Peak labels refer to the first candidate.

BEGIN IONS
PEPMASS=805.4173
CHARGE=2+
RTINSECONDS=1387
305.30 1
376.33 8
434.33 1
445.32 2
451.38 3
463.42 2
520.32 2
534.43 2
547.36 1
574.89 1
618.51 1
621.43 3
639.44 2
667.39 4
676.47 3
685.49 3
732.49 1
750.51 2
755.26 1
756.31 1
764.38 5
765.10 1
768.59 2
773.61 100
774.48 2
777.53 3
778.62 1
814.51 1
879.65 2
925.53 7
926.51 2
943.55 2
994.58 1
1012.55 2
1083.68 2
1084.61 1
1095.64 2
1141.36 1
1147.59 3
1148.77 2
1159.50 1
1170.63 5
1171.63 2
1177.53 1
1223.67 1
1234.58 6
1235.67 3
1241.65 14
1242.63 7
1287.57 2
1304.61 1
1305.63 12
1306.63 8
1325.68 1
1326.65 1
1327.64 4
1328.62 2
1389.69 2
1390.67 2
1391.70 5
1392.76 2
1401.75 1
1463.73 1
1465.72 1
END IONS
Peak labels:
451.38 → y1
685.49 → y3
1147.59 → y7
1234.58 → y8
376.33 → b1
463.42 → b2
520.32 → b3
1012.55 → b7
639.44 → a4
1148.77 → y7 isotope
1235.67 → y8 isotope
Best match: [iTRAQ8plex]-ASGFEESM[Oxidation]K[iTRAQ8plex] [strong, 90%]
Modifications: an iTRAQ 8-plex tag on the N-terminus, oxidation on M8 and an iTRAQ 8-plex tag on K9
Chemical formula: C55[13C]14H112N16[15N]2O23S
Bonds covered: 6 of 8

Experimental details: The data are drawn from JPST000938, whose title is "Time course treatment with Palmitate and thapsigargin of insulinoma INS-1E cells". Species sampled: Rattus rattus. Sample conditions: material: INS-1E insulinoma cells; strain: INS-1E. The protease here was trypsin. The mass spectrometer used was LTQ Orbitrap Velos, with CID as the fragmentation method. The fragment scans are low resolution (about ±0.5 m/z).